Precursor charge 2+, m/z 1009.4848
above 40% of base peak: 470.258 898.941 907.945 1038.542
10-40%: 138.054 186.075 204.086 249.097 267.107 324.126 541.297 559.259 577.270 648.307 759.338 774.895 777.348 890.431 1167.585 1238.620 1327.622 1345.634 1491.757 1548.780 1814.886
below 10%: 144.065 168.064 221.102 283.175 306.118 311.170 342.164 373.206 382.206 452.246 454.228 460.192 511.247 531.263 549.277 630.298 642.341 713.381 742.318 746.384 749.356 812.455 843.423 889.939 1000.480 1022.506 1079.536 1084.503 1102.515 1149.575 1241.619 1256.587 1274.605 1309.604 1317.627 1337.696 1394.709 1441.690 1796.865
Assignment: EHGPGVAEPEVAT[Glycan:O-HexNAc1]APPEK 90%
Elemental formula: C87H136N22O33
Theoretical neutral mass: 2016.9640 Da
Mass error: -4.4 ppm
Intensity explained: 81%
Cleavages seen: 14 of 17
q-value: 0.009
Source protein: Latent-transforming growth factor beta-binding protein 1 (LTBP1, Q14766)
Position in protein: 789-806
Protein's organism: Homo sapiens
Neutral mass: 2016.955 Da
Peaks accounted for: 138.054: HexNAc fragment oxonium, 144.065: HexNAc fragment oxonium, 168.064: HexNAc-2H2O oxonium, 186.075: HexNAc-H2O oxonium, 204.086: HexNAc oxonium, 249.097: b2-H2O, 267.107: b2, 306.118: b3-H2O, 311.170: int GPGV, 324.126: b3, 373.206: y3, 452.246: y4-H2O, 454.228: int PGVAE, 460.192: b5-H2O, 470.258: y4, 541.297: y5, 549.277: a6, 559.259: b6-H2O, 577.270: b6, 630.298: b7-H2O, 642.341: y6, 648.307: b7, 713.381: y7, 746.384: y15^2, 749.356: a8, 759.338: b8-H2O, 774.895: y16^2, 777.348: b8, 812.455: y8, 843.423: y17^2, 907.945: Y0^2, 1038.542: y10, 1084.503: b11-H2O, 1102.515: b11, 1149.575: y11-H2O, 1167.585: y11, 1238.620: y12, 1256.587: b13-H2O, 1274.605: b13, 1327.622: b14-H2O, 1337.696: y13, 1345.634: b14, 1394.709: y14, 1491.757: y15, 1548.780: y16, 1814.886: Y0

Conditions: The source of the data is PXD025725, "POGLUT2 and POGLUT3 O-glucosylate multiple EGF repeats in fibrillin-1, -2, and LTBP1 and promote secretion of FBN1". The sample was obtained from Homo sapiens. Sample conditions: strain: HEK293T; material: recombinant protein purified from conditioned medium; genotype: wild type; protein: LTBP1. The digestion used trypsin. The instrument was Q Exactive, and the fragmentation method was HCD.